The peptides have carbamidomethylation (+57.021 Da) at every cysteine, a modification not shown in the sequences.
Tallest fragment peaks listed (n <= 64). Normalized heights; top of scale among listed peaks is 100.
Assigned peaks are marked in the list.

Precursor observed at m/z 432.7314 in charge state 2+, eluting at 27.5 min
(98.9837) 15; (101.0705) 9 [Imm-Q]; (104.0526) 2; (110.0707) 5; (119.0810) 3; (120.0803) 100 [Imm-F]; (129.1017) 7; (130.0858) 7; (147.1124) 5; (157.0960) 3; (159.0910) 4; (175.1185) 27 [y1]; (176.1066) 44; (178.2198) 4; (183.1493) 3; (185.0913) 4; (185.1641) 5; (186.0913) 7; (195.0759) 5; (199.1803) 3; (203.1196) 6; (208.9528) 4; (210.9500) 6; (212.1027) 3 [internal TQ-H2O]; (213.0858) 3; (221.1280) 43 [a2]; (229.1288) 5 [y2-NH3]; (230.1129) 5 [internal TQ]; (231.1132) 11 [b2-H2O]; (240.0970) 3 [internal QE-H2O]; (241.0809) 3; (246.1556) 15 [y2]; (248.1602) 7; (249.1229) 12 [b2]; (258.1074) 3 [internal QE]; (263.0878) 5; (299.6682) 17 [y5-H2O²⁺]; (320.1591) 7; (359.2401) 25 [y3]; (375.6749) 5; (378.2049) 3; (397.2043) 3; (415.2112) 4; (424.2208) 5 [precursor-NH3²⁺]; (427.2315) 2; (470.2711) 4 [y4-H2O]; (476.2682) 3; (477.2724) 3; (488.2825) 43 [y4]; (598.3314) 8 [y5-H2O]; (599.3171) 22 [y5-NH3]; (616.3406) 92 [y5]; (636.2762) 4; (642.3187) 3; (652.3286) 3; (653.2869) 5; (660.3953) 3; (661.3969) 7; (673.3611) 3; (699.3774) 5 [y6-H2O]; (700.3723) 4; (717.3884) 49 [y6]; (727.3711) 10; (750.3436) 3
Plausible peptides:
* FTQELAR: 99%
PTMs: none; Formula: C38H61N11O12; Calculated monoisotopic mass: 863.4501 Da; Precursor mass error: -2.2 ppm; Source protein: Retinol dehydrogenase 11 (RDH11, Q8TC12); Protein positions: 212-218; Taxon: Homo sapiens; Measured neutral mass: 863.448 Da; Residues the ladder does not order: none

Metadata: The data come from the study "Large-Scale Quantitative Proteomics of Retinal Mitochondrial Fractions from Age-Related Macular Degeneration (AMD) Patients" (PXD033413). The specimen is from Homo sapiens. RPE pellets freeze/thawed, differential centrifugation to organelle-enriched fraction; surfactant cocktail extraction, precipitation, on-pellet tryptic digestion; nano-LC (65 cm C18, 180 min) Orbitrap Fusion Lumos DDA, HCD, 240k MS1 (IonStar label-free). Recorded for this sample: material: retinal pigment epithelium, organelle-enriched fraction; clinical group: early AMD (Minnesota Grading System stage 2). Proteins were subjected to digestion with trypsin. For these measurements the instrument was Orbitrap Fusion Lumos.